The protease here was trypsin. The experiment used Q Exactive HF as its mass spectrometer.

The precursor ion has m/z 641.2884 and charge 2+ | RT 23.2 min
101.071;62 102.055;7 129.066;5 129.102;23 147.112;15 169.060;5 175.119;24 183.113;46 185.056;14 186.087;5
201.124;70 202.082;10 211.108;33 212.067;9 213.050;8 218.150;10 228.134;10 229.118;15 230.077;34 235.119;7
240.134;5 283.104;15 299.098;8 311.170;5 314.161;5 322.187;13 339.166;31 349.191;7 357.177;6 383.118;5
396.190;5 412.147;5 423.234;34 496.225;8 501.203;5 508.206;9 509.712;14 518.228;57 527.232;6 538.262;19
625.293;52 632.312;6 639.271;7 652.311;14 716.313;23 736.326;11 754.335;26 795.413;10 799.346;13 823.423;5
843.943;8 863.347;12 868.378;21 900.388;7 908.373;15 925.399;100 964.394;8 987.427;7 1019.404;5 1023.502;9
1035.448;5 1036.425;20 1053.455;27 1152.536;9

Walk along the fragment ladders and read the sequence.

Taking the precursor at m/z 641.2884 with its charge of 2+, we get a neutral mass of 1280.562 Da.

y ladder, starting at 19.018 for water plus a proton, read from the C-terminus:
y1 175.119: +156.101 = R
y2 322.187: +147.068 = F
y3 423.234: +101.047 = T
y4 538.262: +115.028 = D
y5 625.293: +87.031 = S
y6 754.335: +129.042 = E
y7 868.378: +114.043 = N
y8 925.399: +57.021 = G
y9 1053.455: +128.056 = Q
y10 1152.536: +99.081 = V
Difference between MH+ and the last y ion: 129.03 = E

Series: b; read from: N-terminus; start: a proton (1.007):
b2 229.118: +228.111 = possibly D + L/I, or E + V, or M + P
b3 357.177: +128.059 = Q

EVQGNESDTFR, calculated mass 1280.563 Da, is the peptide that was matched.

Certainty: 0.99
Fragment ions: 101.071 is imm Q, 102.055 is a1, 175.119 is y1, 186.087 is int(QG), 201.124 is a2, 211.108 is b2-18, 228.134 is int(VQ), 229.118 is b2, 322.187 is y2, 339.166 is b3-18, 357.177 is b3, 396.190 is b4-18, 423.234 is y3, 518.228 is y9-18^2+, 527.232 is y9^2+, 538.262 is y4, 625.293 is y5, 639.271 is b6-18, 736.326 is y6-18, 754.335 is y6, 868.378 is y7, 908.373 is y8-17, 925.399 is y8, 1035.448 is y9-18, 1036.425 is y9-17, 1053.455 is y9, 1152.536 is y10
Likely also present: DNSTM[+15.9949]GYM[+15.9949]MAK/2 at m/z 640.75, with 147.112 is y1, 218.150 is y2, 230.077 is b2, 349.191 is y3, 496.225 is y4, 716.313 is y6, 863.347 is y7, 964.394 is y8